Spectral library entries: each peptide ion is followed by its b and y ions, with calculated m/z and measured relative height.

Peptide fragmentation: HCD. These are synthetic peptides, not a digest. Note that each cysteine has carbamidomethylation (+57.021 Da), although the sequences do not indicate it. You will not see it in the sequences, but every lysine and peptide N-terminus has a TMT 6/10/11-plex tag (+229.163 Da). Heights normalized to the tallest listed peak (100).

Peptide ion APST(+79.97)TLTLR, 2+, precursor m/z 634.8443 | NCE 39
175.119; I=62 y1
288.203; I=12 y2
301.207; I=100 b1
389.251; I=11 y3
398.260; I=5 b2
485.292; I=6 b3
502.335; I=8 y4
603.382; I=22 y5

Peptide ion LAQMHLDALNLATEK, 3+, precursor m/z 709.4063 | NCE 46
343.254; I=15 b1
376.276; I=23 y1
405.728; I=33 b5 2+
414.291; I=28 b2
462.270; I=6 b6 2+
505.318; I=13 y2
519.784; I=66 b7 2+
542.350; I=100 b3
555.302; I=10 b8 2+
606.366; I=17 y3
673.390; I=77 b4
677.403; I=15 y4
790.487; I=4 y5
810.449; I=8 b5
811.450; I=3 b13 2+
904.530; I=3 y6
1038.560; I=3 b7

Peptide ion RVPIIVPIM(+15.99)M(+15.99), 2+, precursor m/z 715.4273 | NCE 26
166.053; I=6 y1
313.089; I=24 y2
386.271; I=3 b1
404.784; I=2 b5 2+
426.173; I=2 y3
454.318; I=9 b6 2+
485.340; I=5 b2
502.845; I=9 b7 2+
523.225; I=69 y4
559.387; I=12 b8 2+
622.294; I=9 y5
632.904; I=24 b9 2+
695.477; I=6 b4
808.561; I=17 b5
907.629; I=100 b6
945.515; I=2 y8
1117.766; I=18 b8
1264.801; I=4 b9

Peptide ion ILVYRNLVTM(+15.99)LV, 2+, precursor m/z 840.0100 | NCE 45
118.086; I=4 y1
231.170; I=27 y2
343.254; I=99 b1
456.338; I=93 b2
494.811; I=27 b6 2+
551.353; I=16 b7 2+
555.407; I=100 b3
600.887; I=9 b8 2+
651.411; I=12 b9 2+
718.470; I=39 b4
1101.698; I=6 b7

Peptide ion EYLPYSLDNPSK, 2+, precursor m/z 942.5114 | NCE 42
359.213; I=100 b1
376.276; I=23 y1
463.308; I=6 y2
495.277; I=4 y7 2+
522.276; I=73 b2
560.361; I=36 y3
635.360; I=26 b3
674.403; I=14 y4
732.413; I=2 b4
789.430; I=3 y5
895.476; I=2 b5
902.514; I=1 y6
982.508; I=2 b6
989.547; I=2 y7
1210.619; I=2 b8
1249.663; I=2 y9

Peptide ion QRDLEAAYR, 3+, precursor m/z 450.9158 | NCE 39
175.119; I=100 y1
205.113; I=2 y3 2+
240.632; I=2 y4 2+
257.669; I=22 b2 2+
315.182; I=100 b3 2+
338.182; I=22 y2
358.229; I=23 b1
371.724; I=6 b4 2+
409.219; I=39 y3
436.245; I=69 b5 2+
471.764; I=68 b6 2+
480.257; I=90 y4
507.283; I=58 b7 2+
514.330; I=1 b2
588.814; I=15 b8 2+
609.299; I=36 y5
629.357; I=1 b3
722.383; I=21 y6
837.410; I=10 y7
871.484; I=3 b5
942.521; I=4 b6
993.511; I=1 y8
1013.558; I=5 b7

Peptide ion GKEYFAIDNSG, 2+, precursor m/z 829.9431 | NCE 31
163.071; I=4 y2
277.114; I=4 y3
287.192; I=2 b1
392.141; I=2 y4
505.225; I=1 y5
542.316; I=39 b5 2+
577.834; I=80 b6 2+
634.376; I=35 b7 2+
644.450; I=2 b2
691.890; I=100 b8 2+
748.911; I=30 b9 2+
773.492; I=6 b3
792.427; I=13 b10 2+
936.555; I=5 b4
1083.624; I=7 b5
1154.661; I=9 b6
1267.745; I=4 b7
1382.772; I=3 b8

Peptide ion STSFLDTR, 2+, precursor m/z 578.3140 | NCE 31
175.119; I=5 y1
276.167; I=88 y2
317.202; I=2 b1
418.250; I=2 b2
505.282; I=9 b3
651.346; I=1 y5
652.350; I=8 b4
765.434; I=7 b5
839.426; I=2 y7
880.461; I=100 b6
981.509; I=4 b7

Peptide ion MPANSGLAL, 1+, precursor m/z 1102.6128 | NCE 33
361.211; I=100 b1
458.263; I=8 b2
529.301; I=21 b3
574.320; I=2 y6
643.344; I=31 b4
730.376; I=19 b5
742.409; I=37 y8
787.397; I=32 b6
900.481; I=42 b7
971.518; I=30 b8

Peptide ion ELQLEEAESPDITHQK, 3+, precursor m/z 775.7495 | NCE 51
321.200; I=3 y3 2+
359.213; I=68 b1
376.276; I=29 y1
472.297; I=55 b2
504.334; I=31 y2
600.355; I=100 b3
641.393; I=8 y3
713.440; I=29 b4
742.441; I=4 y4
842.482; I=24 b5
971.525; I=10 b6
1042.562; I=2 b7

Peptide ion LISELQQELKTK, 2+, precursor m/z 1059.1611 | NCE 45
343.254; I=100 b1
376.276; I=21 y1
456.338; I=41 b2
477.323; I=20 y2
543.370; I=28 b3
672.413; I=54 b4
785.497; I=19 b5
834.581; I=12 y3
913.556; I=15 b6
947.665; I=8 y4
1041.614; I=9 b7
1076.708; I=5 y5
1170.657; I=11 b8
1204.767; I=3 y6
1283.741; I=2 b9
1332.825; I=2 y7

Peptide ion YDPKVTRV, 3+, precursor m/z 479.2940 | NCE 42
118.086; I=1 y1
274.187; I=2 y2
375.235; I=4 y3
393.234; I=11 b1
416.284; I=12 y5 2+
464.811; I=63 y6 2+
474.303; I=2 y4
481.789; I=37 b4 2+
508.260; I=100 b2
522.324; I=1 y7 2+
531.323; I=10 b5 2+
581.847; I=6 b6 2+
928.614; I=1 y6

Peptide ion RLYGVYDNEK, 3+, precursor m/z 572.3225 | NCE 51
193.639; I=76 b1 2+
250.181; I=8 b2 2+
331.713; I=14 b3 2+
360.224; I=41 b4 2+
376.276; I=100 y1
386.271; I=71 b1
409.758; I=20 b5 2+
499.355; I=13 b2
505.318; I=26 y2
619.361; I=29 y3
662.419; I=18 b3
719.440; I=52 b4
734.388; I=9 y4
818.509; I=13 b5

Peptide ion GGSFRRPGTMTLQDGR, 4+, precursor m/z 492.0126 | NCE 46
175.119; I=23 y1
232.140; I=100 y2
238.117; I=3 y4 2+
287.192; I=3 b1
297.510; I=1 b6 3+
344.213; I=5 b2
347.167; I=15 y3
367.711; I=5 b5 2+
382.551; I=2 b9 3+
426.231; I=2 b10 3+
431.245; I=12 b3
445.762; I=2 b6 2+
459.913; I=3 b11 3+
475.226; I=17 y4
522.799; I=3 b8 2+
573.323; I=4 b9 2+
578.314; I=6 b4
588.310; I=13 y5
638.843; I=2 b10 2+
689.358; I=10 y6
734.415; I=4 b5
820.398; I=2 y7
1075.520; I=3 y10